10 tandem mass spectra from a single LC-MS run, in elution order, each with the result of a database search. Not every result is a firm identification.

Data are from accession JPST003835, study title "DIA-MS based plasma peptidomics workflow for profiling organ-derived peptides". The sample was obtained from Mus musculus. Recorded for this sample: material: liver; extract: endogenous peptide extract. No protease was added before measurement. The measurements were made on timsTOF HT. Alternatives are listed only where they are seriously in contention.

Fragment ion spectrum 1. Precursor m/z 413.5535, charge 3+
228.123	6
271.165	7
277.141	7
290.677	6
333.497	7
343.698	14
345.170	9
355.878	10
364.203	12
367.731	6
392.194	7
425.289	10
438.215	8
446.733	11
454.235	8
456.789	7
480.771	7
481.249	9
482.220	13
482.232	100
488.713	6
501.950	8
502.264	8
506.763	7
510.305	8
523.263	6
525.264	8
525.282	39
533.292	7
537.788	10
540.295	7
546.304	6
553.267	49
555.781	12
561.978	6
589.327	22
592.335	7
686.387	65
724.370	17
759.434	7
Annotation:
- 482.232: b4+
- 686.387: y7+
- 553.267: b5+
- 589.327: y6+
- 343.698: y7++
- 446.733: b9++
- 537.788: b11-H2O++
- 345.170: b3+
- 438.215: b9-NH3++
- 454.235: a4+
- 277.141: b5++
Hits:
1. GRMHAPGKGLSQ: 0.90
Error: +3.0 ppm; Protein's organism: Mus musculus

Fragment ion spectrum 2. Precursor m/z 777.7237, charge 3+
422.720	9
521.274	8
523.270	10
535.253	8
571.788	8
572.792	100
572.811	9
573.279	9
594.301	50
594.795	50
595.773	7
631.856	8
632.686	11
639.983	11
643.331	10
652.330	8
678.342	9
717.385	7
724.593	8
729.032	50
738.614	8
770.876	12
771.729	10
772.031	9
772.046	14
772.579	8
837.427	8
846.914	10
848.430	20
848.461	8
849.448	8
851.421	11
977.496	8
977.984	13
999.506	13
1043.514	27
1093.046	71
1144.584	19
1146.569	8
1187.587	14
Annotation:
- 572.792: y11++
- 1093.046: b22++
- 594.301: b12++
- 1043.514: b21++
- 848.430: y8+
- 1144.584: y11+
- 1187.587: b12+
- 772.046: precursor-NH3+++
- 977.984: b20++
- 770.876: b16++
- 771.729: precursor-H2O+++
- 678.342: b14++
- 535.253: y5+
Hits:
1. AAANQGKKSEMAPAQGQKASMVQ: 0.90
Error: +0.9 ppm; Protein's organism: Mus musculus

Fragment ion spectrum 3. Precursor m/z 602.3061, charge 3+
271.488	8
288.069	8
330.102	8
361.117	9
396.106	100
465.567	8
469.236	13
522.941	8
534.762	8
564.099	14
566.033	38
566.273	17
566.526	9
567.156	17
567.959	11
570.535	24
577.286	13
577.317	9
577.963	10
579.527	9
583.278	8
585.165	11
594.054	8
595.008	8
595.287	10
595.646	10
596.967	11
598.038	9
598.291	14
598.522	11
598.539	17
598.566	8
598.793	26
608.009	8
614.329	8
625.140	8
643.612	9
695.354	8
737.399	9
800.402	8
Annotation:
- 598.793: b10++
- 469.236: b8++
- 737.399: y6+
- 534.762: b9++
- 800.402: b7+
Hits:
1. VTRAAWDHMKKQNYG: 0.90
Error: +7.0 ppm; Protein's organism: Mus musculus

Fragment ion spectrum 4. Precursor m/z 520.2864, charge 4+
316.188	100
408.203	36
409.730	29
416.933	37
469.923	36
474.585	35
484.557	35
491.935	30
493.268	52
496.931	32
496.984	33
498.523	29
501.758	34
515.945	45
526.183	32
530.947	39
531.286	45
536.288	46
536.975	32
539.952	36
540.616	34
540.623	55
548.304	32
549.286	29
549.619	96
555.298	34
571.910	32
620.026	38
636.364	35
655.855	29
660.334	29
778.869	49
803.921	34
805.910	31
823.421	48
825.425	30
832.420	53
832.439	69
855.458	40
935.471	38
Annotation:
- 316.188: y3+
- 832.420: b17++
- 823.421: b17-H2O++
- 536.288: b5+
- 935.471: b9+
- 408.203: b4+
- 636.364: y13++
- 803.921: b16++
- 555.298: b17+++
Hits:
1. AHQAKEAAQKAVNSATGVPTV: 0.90
Error: +12.0 ppm; Protein's organism: Mus musculus

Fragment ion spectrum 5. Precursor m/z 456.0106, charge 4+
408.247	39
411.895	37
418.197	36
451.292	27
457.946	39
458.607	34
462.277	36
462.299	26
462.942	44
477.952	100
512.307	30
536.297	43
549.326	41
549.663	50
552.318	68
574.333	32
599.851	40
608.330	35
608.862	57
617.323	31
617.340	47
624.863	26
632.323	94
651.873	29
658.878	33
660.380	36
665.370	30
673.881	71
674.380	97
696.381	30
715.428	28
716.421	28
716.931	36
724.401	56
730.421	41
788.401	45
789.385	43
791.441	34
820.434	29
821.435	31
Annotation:
- 632.323: b6+
- 724.401: b14++
- 536.297: y15+++
- 658.878: b13++
- 696.381: y13++
Hits:
1. TLSKSDAKKAASKMLLE: 0.90
Error: +3.0 ppm; Protein's organism: Mus musculus

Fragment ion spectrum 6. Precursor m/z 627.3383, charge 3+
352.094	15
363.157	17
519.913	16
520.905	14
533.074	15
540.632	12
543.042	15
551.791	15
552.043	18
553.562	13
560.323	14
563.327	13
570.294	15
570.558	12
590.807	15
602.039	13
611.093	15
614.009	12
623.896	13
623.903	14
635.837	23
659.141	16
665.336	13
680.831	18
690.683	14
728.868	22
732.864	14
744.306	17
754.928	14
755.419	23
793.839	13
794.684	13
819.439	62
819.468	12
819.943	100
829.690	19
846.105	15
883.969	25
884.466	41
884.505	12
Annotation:
- 819.943: y14++ isotope
- 819.439: y14++
- 884.466: y15++ isotope
- 883.969: y15++
- 754.928: y13++
- 563.327: y10-H2O++
- 884.505: y8-NH3+
Hits:
1. LEETYTNKDVDKALLK: 0.60

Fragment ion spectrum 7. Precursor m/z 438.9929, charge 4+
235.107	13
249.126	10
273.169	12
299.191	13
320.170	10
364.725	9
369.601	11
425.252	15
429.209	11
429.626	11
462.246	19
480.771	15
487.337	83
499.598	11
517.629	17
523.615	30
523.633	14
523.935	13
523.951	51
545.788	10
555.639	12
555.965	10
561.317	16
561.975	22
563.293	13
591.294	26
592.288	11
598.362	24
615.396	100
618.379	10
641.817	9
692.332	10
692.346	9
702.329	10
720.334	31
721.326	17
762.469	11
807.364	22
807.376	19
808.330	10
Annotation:
- 615.396: y5+
- 487.337: y4+
- 523.951: y13+++ isotope
- 523.615: y13+++
- 598.362: y5-NH3+
- 462.246: int. GRTF
- 480.771: y8-H2O++
- 425.252: y7++
- 762.469: y6+
- 545.788: y9-NH3++
Hits:
1. AIGRTFEESFQKALR: 0.90
Error: +6.1 ppm; Protein's organism: Mus musculus

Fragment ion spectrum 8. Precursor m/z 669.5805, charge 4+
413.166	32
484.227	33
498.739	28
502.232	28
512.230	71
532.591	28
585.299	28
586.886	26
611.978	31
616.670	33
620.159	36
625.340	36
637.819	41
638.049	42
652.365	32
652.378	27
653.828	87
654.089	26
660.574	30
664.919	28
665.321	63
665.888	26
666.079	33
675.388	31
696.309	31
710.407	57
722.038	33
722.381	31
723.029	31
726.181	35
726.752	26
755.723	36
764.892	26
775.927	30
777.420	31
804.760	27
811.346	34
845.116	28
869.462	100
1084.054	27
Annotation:
- 512.230: b5+
- 665.321: precursor-NH3++++
- 710.407: y12++
- 811.346: b8+
- 722.038: y19+++
- 413.166: b4+
- 696.309: b7+
- 775.927: y13++
- 665.888: y11-H2O++
Hits:
1. AGHM[Oxidation]VPSDQGEMALKMMKLVTKQE: 0.90
Error: -0.8 ppm; Protein's organism: Mus musculus

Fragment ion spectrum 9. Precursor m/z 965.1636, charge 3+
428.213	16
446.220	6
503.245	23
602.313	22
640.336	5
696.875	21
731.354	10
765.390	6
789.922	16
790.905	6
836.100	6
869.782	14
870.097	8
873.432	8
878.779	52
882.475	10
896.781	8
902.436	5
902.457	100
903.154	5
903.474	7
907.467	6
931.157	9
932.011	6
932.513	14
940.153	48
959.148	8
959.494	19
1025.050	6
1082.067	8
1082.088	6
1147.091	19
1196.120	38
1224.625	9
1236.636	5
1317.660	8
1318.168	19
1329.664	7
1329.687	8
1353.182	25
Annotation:
- 1196.120: b19++
- 1353.182: b22++
- 503.245: y5+
- 1318.168: b21++ isotope
- 959.494: b15++
- 959.148: precursor-H2O+++
- 1317.660: b21++
- 907.467: y15++
- 640.336: y11++
Hits:
1. LM[Oxidation]KYTNLVTGWQYRFFVLNNEAGL: 0.90
Error: +2.0 ppm; Protein's organism: Mus musculus

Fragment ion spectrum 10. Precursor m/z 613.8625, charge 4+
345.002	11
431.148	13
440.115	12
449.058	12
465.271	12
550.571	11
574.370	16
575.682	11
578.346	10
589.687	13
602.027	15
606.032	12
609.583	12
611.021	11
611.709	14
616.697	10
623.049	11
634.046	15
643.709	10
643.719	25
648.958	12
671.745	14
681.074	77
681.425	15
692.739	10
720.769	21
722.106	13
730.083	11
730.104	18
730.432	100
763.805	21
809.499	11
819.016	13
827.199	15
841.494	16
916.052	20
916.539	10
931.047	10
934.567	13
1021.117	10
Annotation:
- 681.074: b18+++
- 916.052: b16++
- 730.104: b19+++
- 841.494: y15++
- 611.021: b16+++
- 1021.117: b18++
- 578.346: b10++
Hits:
1. M[Oxidation]LRQILGQAKKHPSLIPLFVF: 0.90
Error: +0.8 ppm; Protein's organism: Mus musculus